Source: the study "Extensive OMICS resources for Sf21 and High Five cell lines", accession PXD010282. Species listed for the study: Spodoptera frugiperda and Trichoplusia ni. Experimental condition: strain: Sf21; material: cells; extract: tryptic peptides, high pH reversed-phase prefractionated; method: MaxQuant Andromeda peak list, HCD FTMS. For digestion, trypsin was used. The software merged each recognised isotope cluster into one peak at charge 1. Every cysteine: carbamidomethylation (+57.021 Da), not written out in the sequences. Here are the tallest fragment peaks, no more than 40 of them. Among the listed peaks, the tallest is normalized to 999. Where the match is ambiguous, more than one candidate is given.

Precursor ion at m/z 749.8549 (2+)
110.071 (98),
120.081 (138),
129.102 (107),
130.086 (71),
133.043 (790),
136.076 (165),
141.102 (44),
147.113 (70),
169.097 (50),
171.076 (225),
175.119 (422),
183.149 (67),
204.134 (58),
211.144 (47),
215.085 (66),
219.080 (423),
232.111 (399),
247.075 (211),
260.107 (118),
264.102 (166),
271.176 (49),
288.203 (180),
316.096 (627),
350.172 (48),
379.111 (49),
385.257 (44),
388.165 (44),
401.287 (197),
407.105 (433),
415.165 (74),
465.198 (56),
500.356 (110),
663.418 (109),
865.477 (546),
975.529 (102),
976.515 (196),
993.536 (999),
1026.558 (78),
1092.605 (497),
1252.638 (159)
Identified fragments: 175.119 [y(1)]; 288.203 [y(2)]; 401.287 [y(3)]; 500.356 [y(4)]; 663.418 [y(5)]; 865.477 [y(7)]; 993.536 [y(8)]; 1092.605 [y(9)]; 1252.638 [y(10)]; 247.075 [b(2)]; 407.105 [b(3)]; 271.176 [y(2)-NH3]; 975.529 [y(8)-H2O]; 976.515 [y(8)-NH3]; 219.080 [a(2)]; 379.111 [a(3)]; 232.111 [internal CV-CO]; 260.107 [internal CV]; 350.172 [internal SYV]; 388.165 [internal CVQ]; 465.198 [internal DSYV]; 133.043 [imm C(cam)]; 136.076 [imm Y]
Peptide matches:
1) DMCVQDSYVIIR, probability 99%
PTMs: only the fixed ones | Molecular formula: C63H103N17O21S2 | Precursor mass error: -0.2 ppm | Backbone bonds with an ion: 9 of 11 | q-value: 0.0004